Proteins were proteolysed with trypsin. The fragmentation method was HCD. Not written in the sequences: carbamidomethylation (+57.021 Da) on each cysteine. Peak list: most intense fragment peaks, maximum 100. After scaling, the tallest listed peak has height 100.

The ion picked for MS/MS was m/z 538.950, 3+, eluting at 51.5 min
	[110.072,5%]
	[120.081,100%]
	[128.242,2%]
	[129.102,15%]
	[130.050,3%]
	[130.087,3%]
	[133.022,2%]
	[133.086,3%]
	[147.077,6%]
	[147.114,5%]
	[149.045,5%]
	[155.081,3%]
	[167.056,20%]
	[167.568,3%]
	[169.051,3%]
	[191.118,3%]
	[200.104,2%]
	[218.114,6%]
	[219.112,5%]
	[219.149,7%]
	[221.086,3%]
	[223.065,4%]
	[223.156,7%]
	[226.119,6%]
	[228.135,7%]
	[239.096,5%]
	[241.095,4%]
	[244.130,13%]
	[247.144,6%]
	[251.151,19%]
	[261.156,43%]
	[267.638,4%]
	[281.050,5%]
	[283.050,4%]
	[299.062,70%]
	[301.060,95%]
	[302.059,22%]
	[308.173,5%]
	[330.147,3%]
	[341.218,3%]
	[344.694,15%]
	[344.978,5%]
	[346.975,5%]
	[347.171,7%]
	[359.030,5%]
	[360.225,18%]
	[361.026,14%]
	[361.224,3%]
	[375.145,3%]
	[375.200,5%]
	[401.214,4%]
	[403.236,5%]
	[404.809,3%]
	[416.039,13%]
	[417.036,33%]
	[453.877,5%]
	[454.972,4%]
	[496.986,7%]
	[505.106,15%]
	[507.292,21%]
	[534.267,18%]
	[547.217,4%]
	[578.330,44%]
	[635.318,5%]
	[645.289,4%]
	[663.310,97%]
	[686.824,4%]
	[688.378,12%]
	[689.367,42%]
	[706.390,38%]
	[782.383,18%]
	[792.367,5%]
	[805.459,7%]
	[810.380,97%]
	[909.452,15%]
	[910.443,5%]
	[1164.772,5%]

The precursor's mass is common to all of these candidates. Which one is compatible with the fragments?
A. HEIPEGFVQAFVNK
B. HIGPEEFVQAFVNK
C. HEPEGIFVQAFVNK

Best fit: B
Tally of matched b and y ions: 11 for A, 15 for B and 11 for C.

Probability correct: 99%
Ion assignments: [(110.072, "imm H"), (120.081, "imm F"), (129.102, "y1-H2O"), (130.087, "y1-NH3"), (147.114, "y1"), (155.081, "int. GP"), (191.118, "int. AF-CO"), (200.104, "int. QA"), (219.112, "int. AF"), (219.149, "int. FV-CO"), (223.156, "a2"), (228.135, "int. VQ"), (244.130, "y2-NH3"), (247.144, "int. FV"), (251.151, "b2"), (261.156, "y2"), (267.638, "b5++"), (308.173, "b3"), (347.171, "int. QAF"), (360.225, "y3"), (403.236, "y7++"), (507.292, "y4"), (534.267, "b5"), (578.330, "y5"), (635.318, "a6"), (663.310, "b6"), (689.367, "y6-NH3"), (706.390, "y6"), (782.383, "a7"), (792.367, "b7-H2O"), (805.459, "y7"), (810.380, "b7"), (909.452, "b8")]